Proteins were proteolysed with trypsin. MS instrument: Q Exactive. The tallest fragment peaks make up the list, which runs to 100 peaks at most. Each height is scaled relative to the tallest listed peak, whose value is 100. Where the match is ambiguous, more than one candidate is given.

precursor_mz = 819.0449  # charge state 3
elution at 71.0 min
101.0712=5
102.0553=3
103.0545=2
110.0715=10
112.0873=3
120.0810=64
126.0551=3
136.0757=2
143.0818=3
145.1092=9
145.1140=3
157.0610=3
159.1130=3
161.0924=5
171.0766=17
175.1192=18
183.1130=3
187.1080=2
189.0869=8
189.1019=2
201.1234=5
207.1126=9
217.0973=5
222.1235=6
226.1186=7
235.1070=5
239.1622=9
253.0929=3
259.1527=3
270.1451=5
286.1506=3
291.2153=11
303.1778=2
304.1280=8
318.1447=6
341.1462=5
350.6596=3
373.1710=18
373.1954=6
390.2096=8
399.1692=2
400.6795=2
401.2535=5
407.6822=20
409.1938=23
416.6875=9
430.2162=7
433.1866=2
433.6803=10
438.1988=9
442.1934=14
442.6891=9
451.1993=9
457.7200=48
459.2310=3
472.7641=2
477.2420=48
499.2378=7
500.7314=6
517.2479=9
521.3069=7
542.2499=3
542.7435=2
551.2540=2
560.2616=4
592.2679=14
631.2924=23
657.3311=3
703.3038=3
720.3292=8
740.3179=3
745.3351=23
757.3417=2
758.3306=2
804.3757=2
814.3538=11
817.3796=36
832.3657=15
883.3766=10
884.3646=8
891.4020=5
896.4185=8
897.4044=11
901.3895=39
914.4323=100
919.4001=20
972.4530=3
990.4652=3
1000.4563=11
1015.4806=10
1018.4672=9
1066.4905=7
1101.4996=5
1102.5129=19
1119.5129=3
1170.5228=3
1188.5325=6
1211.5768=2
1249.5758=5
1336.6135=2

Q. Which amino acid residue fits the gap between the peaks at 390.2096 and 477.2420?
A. The peaks are 87.0324 apart, matching serine (S) with residue mass 87.0320.

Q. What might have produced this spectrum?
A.
  [iTRAQ4plex]-NNGSNNSSVTSFSTPPQDSSQR (firm)

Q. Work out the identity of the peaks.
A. 914.4323 [y8+], 120.0810 [imm(F)], 477.2420 [y4+], 457.7200 [y8++], 901.3895 [b8-H2O+], 817.3796 [y7+], 745.3351 [b6+], 409.1938 [y7++], 631.2924 [b5+], 919.4001 [b8+], 1102.5129 [y10+], 175.1192 [y1+], 171.0766 [int(TS-H2O)], 832.3657 [b7+], 592.2679 [y5+], 814.3538 [b7-H2O+], 897.4044 [y8-NH3+], 1000.4563 [b9-H2O+], 1015.4806 [y9+], 145.1092 [tag ion], 517.2479 [b4+], 1018.4672 [b9+], 207.1126 [int(SF-CO)], 438.1988 [int(PPQD)], 896.4185 [y8-H2O+], 720.3292 [y6+], 390.2096 [y3+], 189.0869 [int(TS)], 430.2162 [b3+], 226.1186 [int(PQ)], 499.2378 [b4-H2O+], 1188.5325 [b11-H2O+], 373.1954 [b2+], 1249.5758 [y11+], 341.1462 [int(PQD)], 1101.4996 [b10-H2O+], 101.0712 [imm(Q)], 161.0924 [int(TS-CO)], 217.0973 [int(SF-H2O)], 235.1070 [int(SF)], 891.4020 [a8+], 201.1234 [int(VT)], 286.1506 [y2-NH3+], 183.1130 [int(VT-H2O)], 112.0873 [imm(R-NH3)], 259.1527 [b1+], 159.1130 [int(SV-CO)], 1119.5129 [b10+], 459.2310 [y4-H2O+], 703.3038 [y6-NH3+], 303.1778 [y2+], 400.6795 [y7-NH3++], 1336.6135 [y12+], 187.1080 [int(SV)], 804.3757 [a7+]

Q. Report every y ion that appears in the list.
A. y1, y2, y3, y4, y5, y6, y7, y8, y9, y10, y11 and y12.